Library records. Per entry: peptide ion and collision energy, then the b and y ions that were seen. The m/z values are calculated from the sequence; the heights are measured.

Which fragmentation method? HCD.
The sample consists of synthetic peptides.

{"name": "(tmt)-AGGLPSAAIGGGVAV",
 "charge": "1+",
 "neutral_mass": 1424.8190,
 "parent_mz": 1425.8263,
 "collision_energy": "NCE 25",
 "mz_array": [415.2502, 528.3343, 572.3402, 625.3871, 712.4191, 783.4562, 854.4933, 898.4993, 967.5774, 1024.5989, 1081.6204, 1125.6262, 1138.6418, 1237.7102, 1308.7473],
 "intensity_array": [8, 61, 7, 4, 13, 34, 60, 59, 100, 25, 16, 10, 21, 69, 53],
 "assignment": ["b(3)", "b(4)", "y(7)", "b(5)", "b(6)", "b(7)", "b(8)", "y(11)", "b(9)", "b(10)", "b(11)", "y(14)", "b(12)", "b(13)", "b(14)"]}

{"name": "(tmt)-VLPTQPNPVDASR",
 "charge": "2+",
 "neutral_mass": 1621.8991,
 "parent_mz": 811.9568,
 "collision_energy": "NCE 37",
 "mz_array": [175.1190, 262.1510, 329.2386, 333.1881, 442.3227, 448.2150, 591.2991, 640.4232, 644.3362, 647.8411, 758.3792, 768.4817, 855.4319, 979.5774, 983.4905, 1084.5382, 1181.5909, 1290.7255, 1294.6750],
 "intensity_array": [16, 4, 100, 67, 64, 6, 1, 8, 13, 1, 2, 22, 30, 8, 3, 6, 58, 3, 21],
 "assignment": ["y(1)", "y(2)", "b(1)", "y(3)", "b(2)", "y(4)", "y(11)++", "b(4)", "y(6)", "y(12)++", "y(7)", "b(5)", "y(8)", "b(7)", "y(9)", "y(10)", "y(11)", "b(10)", "y(12)"]}

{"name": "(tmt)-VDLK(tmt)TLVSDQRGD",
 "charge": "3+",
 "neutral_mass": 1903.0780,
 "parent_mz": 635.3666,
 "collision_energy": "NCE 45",
 "mz_array": [134.0448, 191.0663, 329.2386, 347.1674, 444.2656, 457.8074, 475.2259, 508.3312, 557.3496, 564.8733, 590.2529, 614.4075, 657.9235, 674.3751, 677.2849, 715.4370, 730.9172, 776.3533, 779.4662, 788.4306, 889.4374, 990.4850],
 "intensity_array": [5, 8, 15, 6, 52, 15, 100, 21, 9, 17, 2, 6, 3, 1, 6, 13, 5, 5, 2, 2, 3, 4],
 "assignment": ["y(1)", "y(2)", "b(1)", "y(3)", "b(2)", "b(4)++", "y(4)", "b(5)++", "b(3)", "b(6)++", "y(5)", "b(7)++", "b(8)++", "y(10)++", "y(6)", "b(9)++", "y(11)++", "y(7)", "b(10)++", "y(12)++", "y(8)", "y(9)"]}

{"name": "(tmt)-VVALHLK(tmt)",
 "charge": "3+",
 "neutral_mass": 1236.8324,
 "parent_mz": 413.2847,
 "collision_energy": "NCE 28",
 "mz_array": [313.7130, 329.2386, 370.2550, 375.2472, 376.2757, 405.7736, 428.3070, 431.7892, 455.3078, 489.3598, 499.3441, 612.4282, 626.4187, 749.4871],
 "intensity_array": [75, 5, 5, 88, 78, 1, 9, 11, 2, 100, 45, 73, 9, 2],
 "assignment": ["y(3)++", "b(1)", "y(4)++", "b(5)++", "y(1)", "y(5)++", "b(2)", "b(6)++", "y(6)++", "y(2)", "b(3)", "b(4)", "y(3)", "b(5)"]}

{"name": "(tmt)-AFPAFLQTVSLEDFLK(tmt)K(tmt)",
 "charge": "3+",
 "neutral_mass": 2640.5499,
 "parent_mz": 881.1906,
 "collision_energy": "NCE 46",
 "mz_array": [301.2073, 367.2704, 376.2757, 423.8125, 448.2757, 497.3467, 545.3285, 554.8602, 616.3656, 619.3815, 719.4395, 733.5336, 763.4340, 846.6177, 876.5181, 993.6861, 1004.5767, 1105.6244, 1108.7130, 1237.7556, 1350.8397, 1437.8717],
 "intensity_array": [100, 1, 30, 2, 82, 9, 11, 1, 74, 2, 2, 14, 69, 6, 20, 8, 7, 2, 5, 3, 1, 3],
 "assignment": ["b(1)", "y(2)++", "y(1)", "y(3)++", "b(2)", "y(4)++", "b(3)", "y(5)++", "b(4)", "y(6)++", "y(8)++", "y(2)", "b(5)", "y(3)", "b(6)", "y(4)", "b(7)", "b(8)", "y(5)", "y(6)", "y(7)", "y(8)"]}